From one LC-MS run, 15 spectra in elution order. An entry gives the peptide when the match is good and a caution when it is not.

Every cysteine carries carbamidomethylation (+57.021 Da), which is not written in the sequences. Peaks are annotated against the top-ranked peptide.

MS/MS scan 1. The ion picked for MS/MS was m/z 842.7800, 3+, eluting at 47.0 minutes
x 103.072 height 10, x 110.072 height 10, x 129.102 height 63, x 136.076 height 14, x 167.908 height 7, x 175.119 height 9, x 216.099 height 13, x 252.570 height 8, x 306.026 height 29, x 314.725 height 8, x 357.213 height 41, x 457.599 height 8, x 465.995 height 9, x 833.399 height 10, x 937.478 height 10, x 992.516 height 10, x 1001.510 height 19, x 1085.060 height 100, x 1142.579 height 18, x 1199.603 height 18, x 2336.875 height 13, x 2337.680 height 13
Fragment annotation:
y1 +R 175.119
y20++ 1085.060
y21++ +D 1142.579
b3 +KLD 357.213
y18-NH3++ 992.516
internal-QS 216.099
First choice: KLDPAQSASRENLLEEQGSIALR isolated at M+1 (prob. 25%) or KLDPAQSASREN(deam)LLEEQGSIALR (prob. 20%)
Either deamidation, or the instrument picked a heavier isotope.

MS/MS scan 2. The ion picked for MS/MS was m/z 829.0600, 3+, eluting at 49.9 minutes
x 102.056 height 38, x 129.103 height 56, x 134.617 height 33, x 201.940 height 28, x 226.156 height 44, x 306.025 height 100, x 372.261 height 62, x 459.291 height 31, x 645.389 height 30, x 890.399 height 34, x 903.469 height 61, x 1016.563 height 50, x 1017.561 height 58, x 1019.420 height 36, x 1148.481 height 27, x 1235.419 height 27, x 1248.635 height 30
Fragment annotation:
y3 +PKK 372.261
y4 +S 459.291
y6 +SV 645.389
y8 +EE 903.469
y9 +L 1016.563
y11 +TM 1248.635
b8 890.399
b10 +EE 1148.481
y1-H2O 129.103
internal-PK 226.156
E immonium 102.056
y9 isotope 1017.561
First choice: DRFGLEGDEESTMLEESVSPKK isolated at M+2 (prob. 90%)
Molecular formula: C104H167N27O41S; Taxon: Homo sapiens

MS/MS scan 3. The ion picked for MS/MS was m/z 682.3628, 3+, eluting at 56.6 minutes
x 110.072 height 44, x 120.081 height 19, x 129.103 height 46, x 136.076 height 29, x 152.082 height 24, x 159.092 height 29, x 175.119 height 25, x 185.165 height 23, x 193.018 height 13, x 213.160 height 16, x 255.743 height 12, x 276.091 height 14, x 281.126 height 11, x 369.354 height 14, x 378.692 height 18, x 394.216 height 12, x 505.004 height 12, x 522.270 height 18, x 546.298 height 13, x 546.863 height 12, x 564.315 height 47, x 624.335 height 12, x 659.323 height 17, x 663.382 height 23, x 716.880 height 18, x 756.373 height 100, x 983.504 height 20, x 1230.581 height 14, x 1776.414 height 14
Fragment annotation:
y1 +R 175.119
y4 +SPY 522.270
y5 +H 659.323
y6 +P 756.373
y6++ 378.692
y8 +NI 983.504
b2 +(ac)-HT 281.126
b3 +I 394.216
b5 +AV 564.315
b6 +V 663.382
b5-H2O 546.298
a1 152.082
H immonium 110.072
Y immonium 136.076
W immonium 159.092
First choice: (ac)-HTIAVVWGGVNIPHSPYR (prob. 85%)
Molecular formula: C95H141N27O24; Taxon: Homo sapiens

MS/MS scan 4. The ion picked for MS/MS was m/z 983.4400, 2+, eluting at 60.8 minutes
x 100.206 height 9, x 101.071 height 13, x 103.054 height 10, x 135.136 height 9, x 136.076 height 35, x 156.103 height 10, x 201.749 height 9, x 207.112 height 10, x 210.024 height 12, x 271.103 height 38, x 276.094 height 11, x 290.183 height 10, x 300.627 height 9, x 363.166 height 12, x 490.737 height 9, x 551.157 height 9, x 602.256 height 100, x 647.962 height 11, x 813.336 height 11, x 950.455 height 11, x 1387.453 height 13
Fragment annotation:
y2 +HD 271.103
y5 +PSF 602.256
b3 +YAQ 363.166
a2 207.112
Q immonium 101.071
Y immonium 136.076
First choice: YAQGVNEDEIMLPSFHD isolated at M+1 (prob. 55%)

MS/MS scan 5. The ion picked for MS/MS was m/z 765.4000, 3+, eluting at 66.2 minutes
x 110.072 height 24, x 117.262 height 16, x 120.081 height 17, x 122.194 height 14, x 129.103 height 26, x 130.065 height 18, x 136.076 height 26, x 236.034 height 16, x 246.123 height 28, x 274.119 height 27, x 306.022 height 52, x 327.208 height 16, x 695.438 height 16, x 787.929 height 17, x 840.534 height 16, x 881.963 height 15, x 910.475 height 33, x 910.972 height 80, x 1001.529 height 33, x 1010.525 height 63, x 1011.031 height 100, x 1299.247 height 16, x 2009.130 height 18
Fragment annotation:
y13++ 787.929
y15++ +TS 881.963
y16++ +G 910.475
y18++ +SL 1010.525
b2 +SW 274.119
y18-H2O++ 1001.529
a2 246.123
Y immonium 136.076
y16++ isotope 910.972
y18++ isotope 1011.031
First choice: SWSLGTSPLEVLAERESIYR isolated at M+1 (prob. 60%)

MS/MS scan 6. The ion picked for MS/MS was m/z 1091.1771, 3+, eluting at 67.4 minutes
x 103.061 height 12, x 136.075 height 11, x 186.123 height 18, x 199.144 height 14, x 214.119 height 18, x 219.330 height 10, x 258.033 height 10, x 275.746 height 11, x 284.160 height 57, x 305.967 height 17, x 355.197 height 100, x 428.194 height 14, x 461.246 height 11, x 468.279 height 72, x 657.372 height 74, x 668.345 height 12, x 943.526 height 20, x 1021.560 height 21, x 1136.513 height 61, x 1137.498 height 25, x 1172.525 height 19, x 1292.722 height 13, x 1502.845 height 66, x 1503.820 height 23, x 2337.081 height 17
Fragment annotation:
y4 461.246
y6 +PV 657.372
y9 +ASK 943.526
y20++ 1136.513
b3 +(ac)-ALG 284.160
b4 +A 355.197
b5 +L 468.279
a2 199.144
internal-PGLC 428.194
First choice: (ac)-ALGALVDSCAPGLCPDWDSWDASKPVTNAR (prob. 40%)

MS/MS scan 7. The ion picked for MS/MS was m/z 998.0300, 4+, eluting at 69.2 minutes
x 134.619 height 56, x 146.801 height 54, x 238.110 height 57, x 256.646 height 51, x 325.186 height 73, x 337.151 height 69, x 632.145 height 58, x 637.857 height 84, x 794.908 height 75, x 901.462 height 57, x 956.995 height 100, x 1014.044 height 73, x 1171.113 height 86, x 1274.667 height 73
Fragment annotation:
y11++ 637.857
b13++ 794.908
b16++ +PLN 956.995
b20++ 1171.113
internal-PLN 325.186
First choice: IYDPNKNRYEVPVPLNIPSMPSSTPEGQLYDVLIK isolated at M+2 (prob. 60%)

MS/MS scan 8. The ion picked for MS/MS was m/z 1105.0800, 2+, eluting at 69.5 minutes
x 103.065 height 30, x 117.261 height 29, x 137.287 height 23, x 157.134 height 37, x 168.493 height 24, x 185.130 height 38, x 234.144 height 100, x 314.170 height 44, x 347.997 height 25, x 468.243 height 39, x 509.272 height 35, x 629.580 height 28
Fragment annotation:
y2 +SK 234.144
y4 +FQ 509.272
b2 +AL 185.130
b3 +E 314.170
b5-H2O 468.243
a2 157.134
First choice: ALEATIECIKQELTVFQSK isolated at M+1 (prob. 55%) or ALEATIECIKQ(deam)ELTVFQSK (prob. 5%)
Either deamidation, or the instrument picked a heavier isotope.

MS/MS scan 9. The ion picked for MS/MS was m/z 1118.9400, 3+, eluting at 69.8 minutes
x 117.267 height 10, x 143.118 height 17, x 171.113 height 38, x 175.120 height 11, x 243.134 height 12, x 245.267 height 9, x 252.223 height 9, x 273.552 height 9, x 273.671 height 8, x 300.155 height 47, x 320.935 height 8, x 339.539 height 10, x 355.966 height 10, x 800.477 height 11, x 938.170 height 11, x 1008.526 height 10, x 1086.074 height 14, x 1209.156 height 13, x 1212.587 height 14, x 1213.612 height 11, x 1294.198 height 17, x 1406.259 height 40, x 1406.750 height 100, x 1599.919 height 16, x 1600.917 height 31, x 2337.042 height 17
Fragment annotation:
y1 +R 175.120
y14 1599.919
y14++ 800.477
y21++ 1086.074
y23++ +FV 1209.156
y25++ +GL 1294.198
y28++ +PGA 1406.750
b2 +GL 171.113
b3 +E 300.155
a2 143.118
internal-LE 243.134
y14 isotope 1600.917
First choice: GLELEPGAGLFVAQ(deam)AGGADPDKFQGVIAELKVR isolated at M+1 (prob. 80%) or GLELEPGAGLFVAQAGGADPDKFQ(deam)GVIAELKVR isolated at M+1 (prob. 5%)
Taxon: Homo sapiens

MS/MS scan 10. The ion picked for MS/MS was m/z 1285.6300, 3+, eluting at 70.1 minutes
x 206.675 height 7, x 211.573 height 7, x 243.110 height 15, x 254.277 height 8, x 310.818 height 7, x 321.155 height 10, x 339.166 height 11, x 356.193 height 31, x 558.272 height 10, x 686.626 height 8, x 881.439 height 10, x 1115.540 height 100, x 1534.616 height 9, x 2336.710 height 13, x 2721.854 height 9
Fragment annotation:
y7 881.439
y9 +PH 1115.540
y9++ 558.272
b2 +QN 243.110
b3 +L 356.193
b3-NH3 339.166
First choice: QNLLQAAGNVGQASGELLQQIGESDTDPHFQICASR isolated at M+2 (prob. 50%) or QNLLQAAGN(deam)VGQASGELLQQIGESDTDPHFQICASR isolated at M+1 (prob. 5%)
Either deamidation, or the instrument picked a heavier isotope.

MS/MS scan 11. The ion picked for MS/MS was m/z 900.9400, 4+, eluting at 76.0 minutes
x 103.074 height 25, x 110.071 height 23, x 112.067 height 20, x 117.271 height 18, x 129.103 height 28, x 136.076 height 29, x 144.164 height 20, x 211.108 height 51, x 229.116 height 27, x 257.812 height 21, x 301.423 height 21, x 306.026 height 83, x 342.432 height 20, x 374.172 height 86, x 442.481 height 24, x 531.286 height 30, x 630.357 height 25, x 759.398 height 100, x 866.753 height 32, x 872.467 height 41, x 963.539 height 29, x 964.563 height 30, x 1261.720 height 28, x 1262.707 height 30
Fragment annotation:
y4 531.286
y5 +V 630.357
y6 +E 759.398
y7 +L 872.467
internal-EML 374.172
H immonium 110.071
First choice: MAVEDHLKTEEELSEEKQILN(deam)EMLEVVEQR isolated at M+1 (prob. 30%) or MAVEDHLKTEEELSEEKQILNEMLEVVEQR isolated at M+2 (prob. 20%) or MAVEDHLKTEEELSEEKQ(deam)ILNEMLEVVEQR isolated at M+1 (prob. 10%)
Either deamidation, or the instrument picked a heavier isotope.

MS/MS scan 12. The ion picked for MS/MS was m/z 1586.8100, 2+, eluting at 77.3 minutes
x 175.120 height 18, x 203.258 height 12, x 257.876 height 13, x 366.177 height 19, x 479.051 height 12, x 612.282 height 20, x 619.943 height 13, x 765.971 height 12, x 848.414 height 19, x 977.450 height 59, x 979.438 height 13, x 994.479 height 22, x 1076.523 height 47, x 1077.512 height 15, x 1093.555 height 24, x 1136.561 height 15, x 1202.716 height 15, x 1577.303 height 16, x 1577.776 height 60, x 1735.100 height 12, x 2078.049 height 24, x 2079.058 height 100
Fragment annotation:
y1 +R 175.120
y9 1136.561
y17 2078.049
b9 994.479
b10 +V 1093.555
b6-NH3 612.282
b8-NH3 848.414
b9-NH3 977.450
b10-NH3 1076.523
precursor-NH3++ 1577.303
internal-VHE 366.177
y17 isotope 2079.058
First choice: QAMLGQVHEVPEGWLIFVAEQEELYVR isolated at M+2 (prob. 60%)

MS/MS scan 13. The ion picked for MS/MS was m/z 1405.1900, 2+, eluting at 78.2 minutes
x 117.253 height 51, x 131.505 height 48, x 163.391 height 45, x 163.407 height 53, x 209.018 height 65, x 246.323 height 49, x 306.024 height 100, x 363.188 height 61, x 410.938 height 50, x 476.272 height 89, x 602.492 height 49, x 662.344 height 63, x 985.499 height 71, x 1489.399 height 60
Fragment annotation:
y3 +SEK 363.188
y4 +I 476.272
y5 +W 662.344
b9 985.499
First choice: LGESQTLQQFSRDVDEIEAWISEK isolated at M+1 (prob. 55%)

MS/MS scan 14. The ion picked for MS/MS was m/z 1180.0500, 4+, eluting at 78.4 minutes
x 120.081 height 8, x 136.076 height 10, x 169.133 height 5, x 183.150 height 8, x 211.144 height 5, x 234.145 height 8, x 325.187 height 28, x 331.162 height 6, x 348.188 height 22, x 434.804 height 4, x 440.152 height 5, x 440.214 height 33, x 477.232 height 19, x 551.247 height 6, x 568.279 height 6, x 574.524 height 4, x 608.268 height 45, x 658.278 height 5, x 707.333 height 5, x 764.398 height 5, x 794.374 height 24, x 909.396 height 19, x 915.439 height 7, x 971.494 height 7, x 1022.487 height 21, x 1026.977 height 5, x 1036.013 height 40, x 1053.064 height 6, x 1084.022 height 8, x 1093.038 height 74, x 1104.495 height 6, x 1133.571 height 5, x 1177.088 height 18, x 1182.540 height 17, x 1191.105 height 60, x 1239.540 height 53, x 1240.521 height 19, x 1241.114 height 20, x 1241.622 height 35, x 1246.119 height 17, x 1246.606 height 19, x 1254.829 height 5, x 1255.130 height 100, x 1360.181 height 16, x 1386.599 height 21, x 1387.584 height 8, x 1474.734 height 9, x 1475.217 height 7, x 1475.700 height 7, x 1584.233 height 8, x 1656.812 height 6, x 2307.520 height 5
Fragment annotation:
y2 +SK 234.145
y3 +N 348.188
y4 +E 477.232
y5 +M 608.268
y6 +V 707.333
y7 +S 794.374
y8 +D 909.396
y9 +L 1022.487
y11 +GC 1239.540
y12 +F 1386.599
y24++ 1387.584
b9++ 551.247
b16++ 971.494
b17++ +E 1036.013
b18++ +N 1093.038
b20++ +PV 1191.105
b21++ +Q 1255.130
b23++ +PI 1360.181
b25++ +ND 1474.734
y3-NH3 331.162
b18-H2O++ 1084.022
b21-H2O++ 1246.119
b21-NH3++ 1246.606
b28-NH3++ 1656.812
internal-PI-CO 183.150
internal-PI 211.144
internal-PVQ 325.187
internal-ENPV 440.214
F immonium 120.081
Y immonium 136.076
First choice: ECDNALRELETVRELLENPVQPINDMSYFGCLDSVMENSK isolated at M+2 (prob. 65%) or ECDNALRELETVRELLENPVQPIN(deam)DMSYFGCLDSVMENSK isolated at M+1 (prob. 25%)
Either deamidation, or the instrument picked a heavier isotope.
Taxon: Homo sapiens

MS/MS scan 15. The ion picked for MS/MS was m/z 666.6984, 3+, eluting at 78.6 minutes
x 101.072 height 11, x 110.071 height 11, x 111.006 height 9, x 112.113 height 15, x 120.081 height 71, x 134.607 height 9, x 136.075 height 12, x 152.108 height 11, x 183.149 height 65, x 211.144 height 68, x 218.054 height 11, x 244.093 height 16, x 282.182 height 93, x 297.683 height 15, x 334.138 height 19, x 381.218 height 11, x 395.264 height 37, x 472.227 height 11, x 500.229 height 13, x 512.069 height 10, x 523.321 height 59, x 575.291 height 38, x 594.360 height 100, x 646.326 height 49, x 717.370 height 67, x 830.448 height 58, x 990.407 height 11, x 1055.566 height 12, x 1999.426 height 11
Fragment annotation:
y3 +YAK 381.218
y5 +GH 575.291
y6 +A 646.326
y7 +A 717.370
y8 +I 830.448
b2 +(+26)-IA 211.144
b3 +A 282.182
b4 +L 395.264
b5 +Q 523.321
b6 +A 594.360
b10 1055.566
a1 112.113
a2 183.149
internal-DQ 244.093
internal-FAD 334.138
Q immonium 101.072
H immonium 110.071
F immonium 120.081
Y immonium 136.075
First choice: (+26)-IAALQAFADQLIAAGHYAK (prob. 90%)
Taxon: Homo sapiens

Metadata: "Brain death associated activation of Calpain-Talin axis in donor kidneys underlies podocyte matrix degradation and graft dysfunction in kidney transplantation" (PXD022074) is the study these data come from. The sample is from Homo sapiens. The sample: run type: fraction series; material: kidney cortex biopsy, pooled; fraction: gel slice 04. The proteins underwent trypsin digestion. MS instrument: Q Exactive HF.